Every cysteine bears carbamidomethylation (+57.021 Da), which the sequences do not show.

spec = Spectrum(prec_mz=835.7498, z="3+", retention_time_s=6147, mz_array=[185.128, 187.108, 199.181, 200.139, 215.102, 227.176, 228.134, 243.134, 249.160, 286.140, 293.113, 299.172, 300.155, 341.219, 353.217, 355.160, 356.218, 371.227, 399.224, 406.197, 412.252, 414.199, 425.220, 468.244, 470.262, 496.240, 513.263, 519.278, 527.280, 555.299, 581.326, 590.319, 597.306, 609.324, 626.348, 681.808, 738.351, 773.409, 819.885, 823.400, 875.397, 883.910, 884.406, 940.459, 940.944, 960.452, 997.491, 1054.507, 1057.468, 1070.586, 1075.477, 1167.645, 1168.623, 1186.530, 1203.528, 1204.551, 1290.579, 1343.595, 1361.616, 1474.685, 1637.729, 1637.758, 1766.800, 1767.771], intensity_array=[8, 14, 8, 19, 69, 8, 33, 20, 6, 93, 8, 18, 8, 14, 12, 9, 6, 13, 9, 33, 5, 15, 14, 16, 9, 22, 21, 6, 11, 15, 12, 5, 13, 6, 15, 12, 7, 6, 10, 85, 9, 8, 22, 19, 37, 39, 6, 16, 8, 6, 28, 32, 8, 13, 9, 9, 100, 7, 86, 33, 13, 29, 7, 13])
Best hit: VDALNIIEYLASQDHPEATFMK
Assignment confidence: 99%
PTMs: none | Calculated mass: 2504.2257 Da | Mass error: +0.7 ppm | Intensity explained: 78% | Bonds covered: 16 of 21 | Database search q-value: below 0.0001 | Observed mass: 2504.228 Da | Order not fixed by the main ion series: V1-D2, P16-E17, A18-T19, F20-K22
Matched peaks: 185.128 = int AL, 187.108 = a2, 199.181 = int II-CO, 200.139 = int LN-CO, 215.102 = b2, 227.176 = int II, 228.134 = int LN, 243.134 = int IE, 286.140 = b3, 293.113 = int EY, 299.172 = int ALN, 300.155 = int DAL, 341.219 = int LNI, 355.160 = y6-NH3(2+), 356.218 = int IIE, 371.227 = a4, 399.224 = b4, 406.197 = int IEY, 412.252 = int ALNI, 414.199 = int DALN, 425.220 = y3, 470.262 = int NIIE, 496.240 = b5-NH3, 513.263 = b5, 519.278 = int IIEY, 597.306 = y5, 609.324 = b6-NH3, 626.348 = b6, 823.400 = y7, 875.397 = y15-NH3(2+), 883.910 = y15(2+), 940.459 = y16(2+), 960.452 = y8, 1057.468 = y9-H2O, 1075.477 = y9, 1186.530 = y10-NH3, 1203.528 = y10, 1290.579 = y11, 1343.595 = y12-H2O, 1361.616 = y12, 1474.685 = y13, 1637.758 = y14, 1766.800 = y15

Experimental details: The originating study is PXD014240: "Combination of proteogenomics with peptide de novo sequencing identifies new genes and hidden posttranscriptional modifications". The sample originates from Sordaria macrospora. Experimental condition: strain: R19027 (wild type); genotype: wild type; genome: PRJNA391581; material: mycelium; time: 7 days; medium: BMM liquid medium; method: trypsin digestion, pH 8. The protein sample was treated with trypsin for digestion.